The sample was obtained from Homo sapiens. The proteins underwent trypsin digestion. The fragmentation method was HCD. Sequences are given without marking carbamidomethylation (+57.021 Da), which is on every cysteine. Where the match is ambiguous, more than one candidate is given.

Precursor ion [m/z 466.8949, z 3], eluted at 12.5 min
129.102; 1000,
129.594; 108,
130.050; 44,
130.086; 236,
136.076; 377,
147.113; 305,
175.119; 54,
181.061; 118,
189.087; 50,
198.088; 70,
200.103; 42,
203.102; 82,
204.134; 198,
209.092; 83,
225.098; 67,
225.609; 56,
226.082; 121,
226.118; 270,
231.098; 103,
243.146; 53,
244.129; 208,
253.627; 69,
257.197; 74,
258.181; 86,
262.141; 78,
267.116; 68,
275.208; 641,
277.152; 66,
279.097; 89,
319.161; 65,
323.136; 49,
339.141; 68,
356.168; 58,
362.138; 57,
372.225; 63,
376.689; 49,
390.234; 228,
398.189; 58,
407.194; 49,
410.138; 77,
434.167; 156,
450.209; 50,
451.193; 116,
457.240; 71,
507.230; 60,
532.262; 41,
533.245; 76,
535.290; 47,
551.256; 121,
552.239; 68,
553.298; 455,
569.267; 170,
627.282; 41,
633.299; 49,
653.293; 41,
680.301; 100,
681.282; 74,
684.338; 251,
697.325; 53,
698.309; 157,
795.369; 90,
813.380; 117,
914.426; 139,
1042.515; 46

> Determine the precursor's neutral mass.
M = (m/z − 1.00728) × 3 = 1397.663 Da.

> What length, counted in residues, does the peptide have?
Residue count: 11.

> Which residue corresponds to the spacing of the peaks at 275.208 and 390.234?
The gap is 115.026, which matches aspartate (D), residue mass 115.027.

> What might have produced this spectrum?
1. QNNKTEMYDKK, almost certain

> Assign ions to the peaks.
y1-H2O at 129.102; y2 at 275.208; y4 at 553.298; imm(Y) at 136.076; y1 at 147.113; y5 at 684.338; y1-NH3 at 130.086; y3 at 390.234; DK internal at 244.129; b5-NH3 at 569.267; b6-NH3 at 698.309; y7 at 914.426; b2-NH3 at 226.082; y6 at 813.380; y2-NH3 2+ at 129.594; TE internal at 231.098; y6-H2O at 795.369; YD internal at 279.097; y2-NH3 at 258.181; TE-CO internal at 203.102; MYD internal at 410.138; y2-H2O at 257.197; b3-H2O at 339.141; b2-H2O at 225.098; y4 2+ at 277.152; y3-H2O at 372.225; y6-H2O 2+ at 398.189; TEM internal at 362.138; b6-H2O at 697.325; NK internal at 243.146; y6 2+ at 407.194; y4-H2O at 535.290; y8 at 1042.515

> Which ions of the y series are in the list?
y1, y2, y3, y4, y5, y6, y7 and y8.